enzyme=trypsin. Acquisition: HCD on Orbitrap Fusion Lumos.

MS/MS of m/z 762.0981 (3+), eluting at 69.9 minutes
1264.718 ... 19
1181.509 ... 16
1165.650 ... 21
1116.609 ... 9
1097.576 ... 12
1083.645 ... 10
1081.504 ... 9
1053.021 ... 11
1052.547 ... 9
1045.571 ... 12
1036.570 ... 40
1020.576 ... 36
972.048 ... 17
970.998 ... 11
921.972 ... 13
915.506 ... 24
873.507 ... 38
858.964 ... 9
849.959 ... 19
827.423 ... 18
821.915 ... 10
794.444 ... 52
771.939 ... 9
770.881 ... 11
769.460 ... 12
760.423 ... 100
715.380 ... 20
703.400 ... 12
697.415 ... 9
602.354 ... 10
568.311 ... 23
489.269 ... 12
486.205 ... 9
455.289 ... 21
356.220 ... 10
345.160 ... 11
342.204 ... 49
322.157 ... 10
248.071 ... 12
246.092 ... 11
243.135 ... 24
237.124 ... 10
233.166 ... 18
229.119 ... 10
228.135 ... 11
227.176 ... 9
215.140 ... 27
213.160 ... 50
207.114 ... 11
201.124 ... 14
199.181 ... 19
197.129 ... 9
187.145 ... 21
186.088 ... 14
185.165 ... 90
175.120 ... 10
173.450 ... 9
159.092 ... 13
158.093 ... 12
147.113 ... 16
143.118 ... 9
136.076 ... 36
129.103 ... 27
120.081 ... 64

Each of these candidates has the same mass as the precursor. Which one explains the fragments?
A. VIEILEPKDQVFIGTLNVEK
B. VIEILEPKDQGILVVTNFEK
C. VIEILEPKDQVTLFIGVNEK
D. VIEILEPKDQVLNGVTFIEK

A = VIEILEPKDQVFIGTLNVEK.

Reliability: almost certain
Peak identities: 120.08 (Imm-F), 129.10 (y(1)-H2O), 147.11 (y(1)), 185.17 (a(2)), 187.15 (TL-CO internal), 197.13 (TL-H2O internal), 199.18 (IL-CO internal), 201.12 (VE-CO internal), 213.16 (b(2)), 215.14 (TL internal), 227.18 (IL internal), 228.14 (QV internal), 229.12 (VE internal), 243.14 (IE internal), 342.20 (b(3)), 356.22 (IEI internal), 455.29 (b(4)), 489.27 (y(4)), 568.31 (PKDQV internal), 602.35 (y(5)), 697.42 (b(6)), 703.40 (y(6)), 715.38 (PKDQVF internal), 760.42 (y(7)), 794.44 (y(14)++), 849.96 (y(15)-H2O++), 858.96 (y(15)++), 873.51 (y(8)), 915.51 (y(16)++), 972.05 (y(17)++), 1020.58 (y(9)), 1036.57 (y(18)++), 1165.65 (b(10)), 1264.72 (b(11))